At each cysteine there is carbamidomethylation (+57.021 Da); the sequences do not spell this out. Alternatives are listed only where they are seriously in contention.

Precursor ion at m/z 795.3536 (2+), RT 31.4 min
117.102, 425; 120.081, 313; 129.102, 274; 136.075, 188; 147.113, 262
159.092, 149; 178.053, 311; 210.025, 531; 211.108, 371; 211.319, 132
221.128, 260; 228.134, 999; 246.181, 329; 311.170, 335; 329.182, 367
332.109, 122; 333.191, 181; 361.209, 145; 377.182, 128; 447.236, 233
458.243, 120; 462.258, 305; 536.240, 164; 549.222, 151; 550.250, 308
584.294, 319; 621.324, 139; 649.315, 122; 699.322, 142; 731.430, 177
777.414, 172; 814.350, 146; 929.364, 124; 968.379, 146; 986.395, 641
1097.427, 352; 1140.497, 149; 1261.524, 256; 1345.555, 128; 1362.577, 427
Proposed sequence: VQTFQGDDDHNWK
Probability: 0.99
Theoretical neutral mass: 1588.6906 Da
Intensity explained: 61%
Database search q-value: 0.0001
Observed mass: 1588.693 Da
Order not fixed by the main ion series: V1-Q2, F4-Q5, G6-D7
Fragment assignments: 228.134 b2, 986.395 y8, 1362.577 y11, 211.108 b2-NH3, 329.182 b3, 1097.427 y9-NH3, 311.170 b3-H2O, 584.294 y4, 120.081 F immonium, 129.102 y1-H2O, 147.113 y1, 1261.524 y10, 447.236 y3, 333.191 y2, 549.222 y9-NH3²⁺, 159.092 W immonium, 814.350 y6, 968.379 y8-H2O, 699.322 y5, 1345.555 y11-NH3, 377.182 int QTF, 458.243 b4-H2O

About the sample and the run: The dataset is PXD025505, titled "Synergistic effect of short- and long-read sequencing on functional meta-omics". Recorded for this sample: organism: human gut metagenome; material: feces; clinical group: healthy; extract: protein fraction from sequential DNA/RNA/protein extraction, in-gel tryptic digest. Cleavage enzyme: trypsin. Mass spectrometer: Q Exactive HF.